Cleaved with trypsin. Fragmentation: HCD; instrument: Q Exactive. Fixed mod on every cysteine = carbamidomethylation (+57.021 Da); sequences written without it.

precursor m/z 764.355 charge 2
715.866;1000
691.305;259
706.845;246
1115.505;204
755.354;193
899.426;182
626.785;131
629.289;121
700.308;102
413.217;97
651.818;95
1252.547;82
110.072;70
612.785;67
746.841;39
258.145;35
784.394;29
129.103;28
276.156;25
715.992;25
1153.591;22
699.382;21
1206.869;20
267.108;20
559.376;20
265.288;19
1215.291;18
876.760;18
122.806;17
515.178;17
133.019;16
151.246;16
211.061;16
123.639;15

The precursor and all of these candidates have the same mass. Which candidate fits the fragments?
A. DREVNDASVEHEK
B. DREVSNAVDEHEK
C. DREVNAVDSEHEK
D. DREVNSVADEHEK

C, peptide DREVNAVDSEHEK. How many b and y ions match? 7 for A, 7 for B, 10 for C and 7 for D.

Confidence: 0.99
Peak annotations: imm. H = 110.072, y1-H2O = 129.103, y2-H2O = 258.145, internal-EH = 267.108, y2 = 276.156, y3 = 413.217, b11++ = 626.785, y5 = 629.289, b12++ = 691.305, y12++ = 706.845, parent-H2O++ = 755.354, b7 = 784.394, b8 = 899.426, b10 = 1115.505, b11 = 1252.547